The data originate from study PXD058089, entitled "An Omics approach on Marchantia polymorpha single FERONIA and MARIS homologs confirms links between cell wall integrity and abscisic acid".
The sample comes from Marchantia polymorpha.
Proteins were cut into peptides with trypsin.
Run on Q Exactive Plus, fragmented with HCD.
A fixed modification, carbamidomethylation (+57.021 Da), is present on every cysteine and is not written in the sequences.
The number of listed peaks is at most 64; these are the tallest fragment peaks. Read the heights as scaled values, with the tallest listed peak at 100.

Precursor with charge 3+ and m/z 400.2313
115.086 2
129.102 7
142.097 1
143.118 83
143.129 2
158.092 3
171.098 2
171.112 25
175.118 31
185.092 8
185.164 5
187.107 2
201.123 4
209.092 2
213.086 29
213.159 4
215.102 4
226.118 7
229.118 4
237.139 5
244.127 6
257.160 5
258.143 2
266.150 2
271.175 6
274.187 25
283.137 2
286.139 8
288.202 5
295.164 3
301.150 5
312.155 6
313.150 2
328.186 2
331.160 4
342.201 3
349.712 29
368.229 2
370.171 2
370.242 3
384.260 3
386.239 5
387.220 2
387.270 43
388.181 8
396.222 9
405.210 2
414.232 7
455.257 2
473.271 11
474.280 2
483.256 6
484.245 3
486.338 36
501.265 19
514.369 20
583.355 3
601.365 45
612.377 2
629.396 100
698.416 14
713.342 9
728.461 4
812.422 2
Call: DKSGIPDVLVR (prob. 99%)
Monoisotopic mass: 1197.6717 Da | Mass error: +0.3 ppm | Matched intensity: 69% | Cleavages seen: 9 of 10 | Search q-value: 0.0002 | Measured neutral mass: 1197.672 Da | Stretches of unproven order: D1-K2
Peak assignments: 143.118 is int GI-CO, 601.365 is y5, 387.270 is y3, 486.338 is y4, 175.118 is y1, 349.712 is y6++, 213.086 is int PD, 274.187 is y2, 171.112 is int GI, 501.265 is b5, 698.416 is y6, 473.271 is a5, 713.342 is b7, 388.181 is b4, 185.092 is int PD-CO, 226.118 is b2-H2O, 483.256 is b5-H2O, 312.155 is int PDV, 244.127 is b2, 257.160 is y2-NH3, 185.164 is int VL-CO, 386.239 is int KSGI, 215.102 is int DV, 331.160 is b3, 213.159 is int VL, 370.242 is y3-NH3, 583.355 is y5-H2O, 158.092 is y1-NH3, 328.186 is int DVL, 258.143 is int SGI, 370.171 is b4-H2O, 187.107 is int DV-CO, 313.150 is b3-H2O